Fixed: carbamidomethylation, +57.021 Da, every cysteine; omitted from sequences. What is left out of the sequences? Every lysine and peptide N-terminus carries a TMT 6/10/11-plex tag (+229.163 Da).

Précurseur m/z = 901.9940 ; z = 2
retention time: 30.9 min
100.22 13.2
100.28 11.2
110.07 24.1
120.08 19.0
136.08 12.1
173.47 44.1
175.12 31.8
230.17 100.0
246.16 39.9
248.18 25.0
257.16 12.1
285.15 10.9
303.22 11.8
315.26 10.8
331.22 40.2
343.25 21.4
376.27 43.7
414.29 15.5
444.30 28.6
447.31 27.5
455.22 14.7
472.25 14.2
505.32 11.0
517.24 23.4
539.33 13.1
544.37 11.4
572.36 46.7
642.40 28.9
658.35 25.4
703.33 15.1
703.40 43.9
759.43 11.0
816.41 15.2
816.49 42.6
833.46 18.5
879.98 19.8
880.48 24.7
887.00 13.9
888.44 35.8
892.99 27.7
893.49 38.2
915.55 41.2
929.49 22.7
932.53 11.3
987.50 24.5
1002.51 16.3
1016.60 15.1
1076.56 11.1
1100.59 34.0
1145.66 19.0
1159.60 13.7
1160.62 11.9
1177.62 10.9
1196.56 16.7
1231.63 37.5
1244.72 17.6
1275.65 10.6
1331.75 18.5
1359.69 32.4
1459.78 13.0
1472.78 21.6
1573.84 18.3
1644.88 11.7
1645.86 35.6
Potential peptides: {"TLQMLVTEVSPEAR": 0.99}
Chemical formula: C75[13C]4H136N19[15N]O25S
Bond coverage: 12 of 13
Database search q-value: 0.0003
Protein: General negative regulator of transcription subunit 1 (CTHT_0042750, G0SAL9)
Taxon: Chaetomium thermophilum
Residues the ladder does not order: P11-E12
Matched peaks:
175.12  y1
230.17  cleaved tag
246.16  y2
303.22  a1
331.22  b1
444.30  b2
455.22  y4-NH3
472.25  y4
544.37  a3
572.36  b3
658.35  y6
703.40  b4
816.49  b5
888.44  y8
892.99  precursor-H2O^2
893.49  precursor-NH3^2
915.55  b6
987.50  y9
1016.60  b7
1100.59  y10
1231.63  y11
1244.72  b9
1331.75  b10
1359.69  y12
1472.78  y13
Likely interfering peptide: DGDWILFTHEGGVDVGDVDAK/3 at m/z 901.79, with y1 376.27, y2 447.31, b3 517.24, b4 703.33, b5 816.41, y6 833.46, b6 929.49, b7 1076.56

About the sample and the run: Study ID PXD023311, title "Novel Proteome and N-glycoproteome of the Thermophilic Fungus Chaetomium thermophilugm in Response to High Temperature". Taxonomy: Thermochaetoides thermophila. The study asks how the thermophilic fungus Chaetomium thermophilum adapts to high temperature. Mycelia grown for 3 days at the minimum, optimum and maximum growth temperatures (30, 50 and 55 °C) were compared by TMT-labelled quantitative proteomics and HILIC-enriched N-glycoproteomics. Experimental condition: strain: CGMCC 3.17990; material: mycelium; medium: CCM medium; time: 3 days growth; temperature: 30, 50 and 55 °C mixed in one TMT set; fraction: 6. The protease here was trypsin. Measured on Q Exactive Plus (HCD).